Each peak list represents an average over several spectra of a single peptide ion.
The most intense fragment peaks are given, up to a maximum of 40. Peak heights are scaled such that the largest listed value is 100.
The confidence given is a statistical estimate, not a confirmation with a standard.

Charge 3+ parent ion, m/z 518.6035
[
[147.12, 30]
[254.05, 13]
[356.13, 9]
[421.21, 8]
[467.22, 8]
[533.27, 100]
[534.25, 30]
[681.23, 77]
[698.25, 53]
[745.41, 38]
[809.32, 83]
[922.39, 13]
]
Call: DHIEADQIVSWLK [90%]
PTMs: none; Elemental formula: C70H108N18O22; Theoretical neutral mass: 1552.7886 Da; Intensity explained: 82%; Backbone bonds with an ion: 5 of 12; Residues whose order the peaks leave open: D1-D6, S10-L12
What each peak is:
[
[147.12, 30] (y_1+)
[254.05, 13] (?)
[356.13, 9] (?)
[421.21, 8] (?)
[467.22, 8] (a_4+)
[533.27, 100] (y_4+)
[534.25, 30] (y_4+ isotope)
[681.23, 77] (b_6+)
[698.25, 53] (?)
[745.41, 38] (y_6+)
[809.32, 83] (b_7+)
[922.39, 13] (b_8+)
]

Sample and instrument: Species: Zea mays. Fragmentation type: HCD. Fragment masses are of low resolution, good to about 0.5 m/z.